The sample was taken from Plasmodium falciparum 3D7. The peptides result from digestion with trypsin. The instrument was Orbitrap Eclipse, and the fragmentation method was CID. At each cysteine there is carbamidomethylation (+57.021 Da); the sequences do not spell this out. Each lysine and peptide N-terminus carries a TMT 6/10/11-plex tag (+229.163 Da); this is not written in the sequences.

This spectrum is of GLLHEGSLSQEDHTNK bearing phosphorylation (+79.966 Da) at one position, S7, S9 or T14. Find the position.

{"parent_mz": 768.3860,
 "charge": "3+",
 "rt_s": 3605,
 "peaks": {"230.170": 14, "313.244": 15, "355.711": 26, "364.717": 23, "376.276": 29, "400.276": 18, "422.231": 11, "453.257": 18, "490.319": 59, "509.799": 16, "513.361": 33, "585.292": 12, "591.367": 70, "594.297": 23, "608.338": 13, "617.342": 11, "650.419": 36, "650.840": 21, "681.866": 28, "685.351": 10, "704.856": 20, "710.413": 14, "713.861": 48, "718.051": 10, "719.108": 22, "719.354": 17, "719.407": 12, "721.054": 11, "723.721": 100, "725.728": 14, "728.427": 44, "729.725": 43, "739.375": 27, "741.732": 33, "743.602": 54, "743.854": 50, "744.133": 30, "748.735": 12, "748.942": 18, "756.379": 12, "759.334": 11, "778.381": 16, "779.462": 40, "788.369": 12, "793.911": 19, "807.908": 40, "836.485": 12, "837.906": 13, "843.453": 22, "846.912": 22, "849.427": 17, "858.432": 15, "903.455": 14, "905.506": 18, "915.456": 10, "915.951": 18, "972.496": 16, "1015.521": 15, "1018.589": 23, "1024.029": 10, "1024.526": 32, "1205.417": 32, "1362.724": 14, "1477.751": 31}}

On the basis of y8++ at 594.297 and y9++ at 650.840, the site that fits is S7, not S9. A fit to y3 at 591.367, y8++ at 594.297 and y4 at 728.427 is obtained with S7 and not with T14. The residue carrying it is S7: GLLHEGS[Phospho]LSQEDHTNK.

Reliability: firm, 99%
Fragment assignments:
y3: 591.37
y2: 490.32
y11-H3PO4++: 713.86
y4: 728.43
b5: 779.46
b13-H3PO4++: 807.91
b4: 650.42
b3: 513.36
b12-H3PO4: 1477.75
y1: 376.28
b11-H3PO4++: 681.87
b12-H3PO4++: 739.38
y4-H2O++: 355.71
b8-H3PO4: 1018.59
y8++: 594.30
y4++: 364.72
y13-H3PO4++: 846.91
y5: 843.45
y9++: 650.84
b7-H3PO4++: 453.26
b2: 400.28
b7-H3PO4: 905.51
b15-H3PO4++ 13C: 915.95
y6: 972.50
y12-H3PO4++: 778.38
b8-H3PO4++: 509.80
b14-H3PO4++: 858.43
y4-H2O: 710.41
tag ion: 230.17
y14-H3PO4++: 903.46
b11-H3PO4: 1362.72
y8-H2O++: 585.29
b6: 836.49
b12++: 788.37
b10-H3PO4++: 617.34
y5++: 422.23
y10-H3PO4++: 685.35
b15-H3PO4++: 915.46